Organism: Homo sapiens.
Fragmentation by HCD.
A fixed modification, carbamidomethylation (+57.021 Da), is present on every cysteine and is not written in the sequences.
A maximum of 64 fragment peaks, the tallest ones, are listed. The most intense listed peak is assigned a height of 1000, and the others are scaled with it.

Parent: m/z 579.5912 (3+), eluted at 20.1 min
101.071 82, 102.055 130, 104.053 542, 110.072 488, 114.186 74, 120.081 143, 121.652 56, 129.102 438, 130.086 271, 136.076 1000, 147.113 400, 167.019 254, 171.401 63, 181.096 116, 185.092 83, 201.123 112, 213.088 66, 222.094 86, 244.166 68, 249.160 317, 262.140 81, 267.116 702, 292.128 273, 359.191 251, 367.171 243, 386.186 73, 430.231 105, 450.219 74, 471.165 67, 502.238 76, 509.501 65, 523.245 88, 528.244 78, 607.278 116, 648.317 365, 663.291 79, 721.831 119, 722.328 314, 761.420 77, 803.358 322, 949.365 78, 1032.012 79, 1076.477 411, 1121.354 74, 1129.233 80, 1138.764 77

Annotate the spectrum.
147.113 y_1, 262.140 y_2, 359.191 y_3, 430.231 y_4, 722.328 y_6, 1076.477 y_9, 607.278 y_10++, 721.831 y_12++, 803.358 y_13++, 129.102 y_1-H2O, 130.086 y_1-NH3, 267.116 a_2, 185.092 PD-CO internal, 213.088 PD internal, 292.128 QY internal, 367.171 TQH internal, 101.071 immonium Q, 102.055 immonium E, 104.053 immonium M, 110.072 immonium H, 136.076 immonium Y

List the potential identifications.
MYTQHPEQYEAPDK, probability 0.99

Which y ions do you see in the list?
y1, y2, y3, y4, y6, y9, y10, y12 and y13.

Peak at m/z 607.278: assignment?
The signal at m/z 607.278 is annotated y_10++: the last 10 residues (HPEQYEAPDK), charge 2+.